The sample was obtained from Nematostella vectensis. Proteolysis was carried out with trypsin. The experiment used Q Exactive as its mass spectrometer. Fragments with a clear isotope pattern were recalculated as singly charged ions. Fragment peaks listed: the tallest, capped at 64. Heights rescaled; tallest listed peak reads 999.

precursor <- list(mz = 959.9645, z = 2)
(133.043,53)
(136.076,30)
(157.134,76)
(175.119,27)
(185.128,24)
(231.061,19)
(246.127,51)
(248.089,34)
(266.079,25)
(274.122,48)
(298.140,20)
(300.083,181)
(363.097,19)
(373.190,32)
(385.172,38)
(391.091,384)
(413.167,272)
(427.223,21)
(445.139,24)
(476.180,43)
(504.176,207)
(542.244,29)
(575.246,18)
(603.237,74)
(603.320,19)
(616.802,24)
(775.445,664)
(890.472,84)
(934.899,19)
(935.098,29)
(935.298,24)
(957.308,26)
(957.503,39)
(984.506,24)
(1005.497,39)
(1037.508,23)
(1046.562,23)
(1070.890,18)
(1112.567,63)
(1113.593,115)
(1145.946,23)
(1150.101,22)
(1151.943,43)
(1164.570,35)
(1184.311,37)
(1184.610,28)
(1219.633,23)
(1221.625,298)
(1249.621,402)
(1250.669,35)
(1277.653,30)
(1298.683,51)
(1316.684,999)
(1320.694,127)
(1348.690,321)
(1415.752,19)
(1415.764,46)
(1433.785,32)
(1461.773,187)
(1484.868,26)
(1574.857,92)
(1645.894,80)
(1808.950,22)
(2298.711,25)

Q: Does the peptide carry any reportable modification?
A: Yes: carbamidomethylation on C3.

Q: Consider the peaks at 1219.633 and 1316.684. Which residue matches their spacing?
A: It works out to 97.051, which fits proline (P) (residue mass 97.053).

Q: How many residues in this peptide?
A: 17 residues long.

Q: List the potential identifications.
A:
1) DDC(+57.02)LVPTLDDPGLGYIR, probability 0.99

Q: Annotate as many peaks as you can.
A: imm C(cam) = 133.043; imm Y = 136.076; y(1) = 175.119; b(2) = 231.061; internal C(+57.02)L-CO = 246.127; internal C(+57.02)L = 274.122; a(3) = 363.097; internal C(+57.02)LV = 373.190; b(3) = 391.091; a(4) = 476.180; b(4) = 504.176; internal PTLDD = 542.244; y(7) = 775.445; y(8) = 890.472; y(9) = 1005.497; y(11) = 1219.633; y(12)-H2O = 1298.683; y(12) = 1316.684; y(13) = 1415.752

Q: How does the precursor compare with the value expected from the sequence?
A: Theoretical m/z = 959.9644, thus error = +0.1 ppm.

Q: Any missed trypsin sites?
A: Count: 0.

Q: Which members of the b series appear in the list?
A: b2, b3 and b4.